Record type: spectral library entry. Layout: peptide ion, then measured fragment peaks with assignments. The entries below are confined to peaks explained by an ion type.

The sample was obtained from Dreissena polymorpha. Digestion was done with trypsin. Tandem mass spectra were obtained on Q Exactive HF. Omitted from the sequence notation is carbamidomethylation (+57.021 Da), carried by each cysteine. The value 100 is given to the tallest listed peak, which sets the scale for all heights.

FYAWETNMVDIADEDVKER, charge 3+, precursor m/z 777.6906
175.119 18 y(1)
216.098 17 internal-TN
230.129 11 internal-AW-28
246.090 5 internal-NM
258.123 23 internal-AW
283.144 100 a(2)
311.139 45 b(2)
316.128 7 internal-WE
327.130 8 internal-ETN-18
345.138 9 internal-ETN
347.138 10 internal-TNM
382.174 23 b(3)
387.168 3 internal-AWE
432.256 8 y(3)
460.187 3 internal-NMVD
476.180 5 internal-ETNM
644.822 6 y(11)(2+)
646.359 11 y(5)
710.336 3 y(12)(2+)
757.390 3 y(6)-18
775.396 22 y(6)
817.889 6 y(14)(2+)
882.418 6 y(15)(2+)
890.424 24 y(7)
943.440 3 y(8)-18
944.442 3 y(8)-17
961.458 59 y(8)
1074.546 30 y(9)
1172.554 3 y(10)-17
1189.570 65 y(10)
1288.637 39 y(11)
1419.675 14 y(12)
1533.721 7 y(13)
1634.771 7 y(14)
Probability: 0.99

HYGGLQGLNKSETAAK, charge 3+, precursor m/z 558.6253
129.102 100 y(1)-18
130.086 55 y(1)-17
136.076 21 Y immonium
147.113 71 y(1)
200.140 9 y(2)-18
201.123 7 y(2)-17
217.081 8 internal-SE
218.150 43 y(2)
228.134 6 internal-LN
273.135 69 a(2)
278.112 15 internal-YGG
289.187 9 y(3)
301.129 70 b(2)
328.660 6 b(6)(2+)
340.140 6 b(3)-18
390.233 22 y(4)
415.172 22 b(4)
500.259 17 a(5)
519.276 7 y(5)
528.256 46 b(5)
606.311 51 y(6)
656.317 22 b(6)
687.371 26 y(14)(2+)
713.335 42 b(7)
734.405 26 y(7)
768.898 6 y(15)(2+)
769.400 7 y(15)(2+) iso1
826.420 15 b(8)
831.417 6 y(8)-17
848.447 34 y(8)
940.465 16 b(9)
1018.543 28 y(10)
Probability: 0.99

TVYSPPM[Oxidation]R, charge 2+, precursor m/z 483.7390
70.066 7 P immonium
72.081 12 V immonium
74.061 2 a(1)
136.075 29 Y immonium
173.128 100 a(2)
175.119 6 y(1)
201.123 20 b(2)
223.107 2 internal-YS-28
251.101 2 internal-YS
258.632 10 y(4)(2+)
419.206 2 y(3)
452.261 15 y(4)-64
516.257 12 y(4)
539.289 13 y(5)-64
603.289 9 y(5)
702.355 43 y(6)-64
766.350 13 y(6)
Probability: 0.99